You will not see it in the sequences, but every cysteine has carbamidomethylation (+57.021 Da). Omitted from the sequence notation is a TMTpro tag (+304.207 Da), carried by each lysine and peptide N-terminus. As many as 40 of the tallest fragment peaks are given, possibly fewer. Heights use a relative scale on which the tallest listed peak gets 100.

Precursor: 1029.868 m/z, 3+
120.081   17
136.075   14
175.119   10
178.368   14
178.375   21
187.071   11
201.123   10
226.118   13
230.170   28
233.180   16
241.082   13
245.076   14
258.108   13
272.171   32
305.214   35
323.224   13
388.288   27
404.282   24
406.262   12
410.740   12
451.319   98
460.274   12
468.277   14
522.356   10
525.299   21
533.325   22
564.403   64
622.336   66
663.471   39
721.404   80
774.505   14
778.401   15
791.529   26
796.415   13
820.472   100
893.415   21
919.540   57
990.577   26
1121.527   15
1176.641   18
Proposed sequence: TTDVVVAGEFDQGSDEENVQVLK
Estimated probability: 0.99
Molecular formula: C121[13C]14H217N29[15N]4O48
Calculated mass: 3086.5905 Da
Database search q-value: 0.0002
Measured neutral mass: 3086.582 Da
Order taken from the database: T2-D3, G8-E9, F10-V19
Fragment ions:
m/z 820.472: b5
m/z 451.319: y1
m/z 721.404: b4
m/z 622.336: b3
m/z 564.403: y2
m/z 919.540: b6
m/z 663.471: y3
m/z 305.214: cleaved tag
m/z 791.529: y4
m/z 990.577: b7
m/z 1176.641: b9
m/z 120.081: immonium F
m/z 245.076: internal-DE
m/z 774.505: y4-NH3
m/z 258.108: internal-AGE
m/z 406.262: b1
m/z 187.071: internal-GE

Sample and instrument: In terms of species, the sample is from Mus musculus. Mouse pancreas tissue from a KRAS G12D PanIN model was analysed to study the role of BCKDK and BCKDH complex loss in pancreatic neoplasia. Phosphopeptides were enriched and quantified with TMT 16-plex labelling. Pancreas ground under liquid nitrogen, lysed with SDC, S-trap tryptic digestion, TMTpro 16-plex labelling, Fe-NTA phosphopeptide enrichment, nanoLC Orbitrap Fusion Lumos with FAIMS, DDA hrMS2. Experimental condition: material: pancreas tissue; extract: phosphopeptide enrichment (Fe-NTA). The digest was prepared with trypsin. Mass spectrometer: Orbitrap Fusion Lumos. Fragmentation method: HCD.